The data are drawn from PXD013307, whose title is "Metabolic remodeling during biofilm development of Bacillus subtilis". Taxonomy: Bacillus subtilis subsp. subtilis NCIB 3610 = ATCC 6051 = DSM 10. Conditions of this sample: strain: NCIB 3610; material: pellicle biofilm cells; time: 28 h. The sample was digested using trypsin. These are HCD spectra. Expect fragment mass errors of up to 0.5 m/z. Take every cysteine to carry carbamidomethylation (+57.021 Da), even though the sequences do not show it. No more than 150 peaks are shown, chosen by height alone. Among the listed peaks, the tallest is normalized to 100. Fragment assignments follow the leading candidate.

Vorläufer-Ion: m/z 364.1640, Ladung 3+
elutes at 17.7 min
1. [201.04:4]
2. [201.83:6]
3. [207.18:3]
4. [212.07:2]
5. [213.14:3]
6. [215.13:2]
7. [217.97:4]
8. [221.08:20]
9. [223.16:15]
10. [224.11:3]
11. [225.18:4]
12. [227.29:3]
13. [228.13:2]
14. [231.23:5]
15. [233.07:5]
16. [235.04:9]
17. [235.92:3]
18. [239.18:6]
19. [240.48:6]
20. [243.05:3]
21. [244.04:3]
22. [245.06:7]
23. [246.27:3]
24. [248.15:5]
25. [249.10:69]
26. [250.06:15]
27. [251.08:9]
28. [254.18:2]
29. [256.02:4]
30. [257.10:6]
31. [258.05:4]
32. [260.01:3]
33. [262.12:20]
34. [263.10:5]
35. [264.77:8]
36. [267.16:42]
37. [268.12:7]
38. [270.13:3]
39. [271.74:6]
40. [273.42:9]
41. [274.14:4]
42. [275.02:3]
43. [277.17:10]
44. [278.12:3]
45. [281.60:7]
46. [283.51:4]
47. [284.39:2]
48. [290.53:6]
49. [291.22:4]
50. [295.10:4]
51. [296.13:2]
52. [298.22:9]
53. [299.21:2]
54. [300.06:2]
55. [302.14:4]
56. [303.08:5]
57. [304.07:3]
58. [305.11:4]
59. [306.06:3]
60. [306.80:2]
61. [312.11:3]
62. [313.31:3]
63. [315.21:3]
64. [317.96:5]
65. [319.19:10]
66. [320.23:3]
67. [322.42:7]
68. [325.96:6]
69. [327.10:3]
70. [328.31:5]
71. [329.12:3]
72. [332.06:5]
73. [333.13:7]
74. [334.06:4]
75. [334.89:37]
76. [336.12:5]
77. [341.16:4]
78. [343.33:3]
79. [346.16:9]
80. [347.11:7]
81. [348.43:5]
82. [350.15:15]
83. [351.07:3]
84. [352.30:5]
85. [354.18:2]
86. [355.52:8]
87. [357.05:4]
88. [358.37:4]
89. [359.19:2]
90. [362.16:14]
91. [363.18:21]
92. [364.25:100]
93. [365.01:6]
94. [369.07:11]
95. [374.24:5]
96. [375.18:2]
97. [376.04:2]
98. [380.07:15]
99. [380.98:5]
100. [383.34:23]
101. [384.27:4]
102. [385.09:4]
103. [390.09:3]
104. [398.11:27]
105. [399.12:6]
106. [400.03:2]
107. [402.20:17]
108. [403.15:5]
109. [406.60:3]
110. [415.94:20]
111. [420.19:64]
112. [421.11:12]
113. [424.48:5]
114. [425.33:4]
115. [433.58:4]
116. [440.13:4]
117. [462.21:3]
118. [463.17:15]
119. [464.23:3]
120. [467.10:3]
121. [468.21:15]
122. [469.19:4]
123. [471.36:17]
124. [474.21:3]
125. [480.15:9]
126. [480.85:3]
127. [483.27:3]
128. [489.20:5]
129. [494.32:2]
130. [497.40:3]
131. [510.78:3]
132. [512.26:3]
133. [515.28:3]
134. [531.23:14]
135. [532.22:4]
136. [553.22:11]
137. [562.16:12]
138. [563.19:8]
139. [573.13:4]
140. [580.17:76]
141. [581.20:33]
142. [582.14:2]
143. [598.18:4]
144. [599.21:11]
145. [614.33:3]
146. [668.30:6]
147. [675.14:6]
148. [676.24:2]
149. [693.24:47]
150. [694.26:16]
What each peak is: y2-17 (245.06) | y2 (262.12) | y5^2 (290.53) | y3-17 (346.16) | b3-18 (380.07) | b3-18 iso1 (380.98) | b3 (398.11) | b3 iso1 (399.12) | y7^2 (415.94) | y4 (420.19) | y4 iso1 (421.11) | y8^2 (480.15) | y5 (580.17) | y5 iso1 (581.20) | y6 (693.24) | y6 iso1 (694.26)
ID: MEHICGTSR (very high)
Modifications: only the fixed ones; Molecular formula: C42H71N15O15S2; Theoretical neutral mass: 1089.4695 Da; Mass error: +0.6 ppm; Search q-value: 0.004; Species: Bacillus subtilis; Measured neutral mass: 1089.470 Da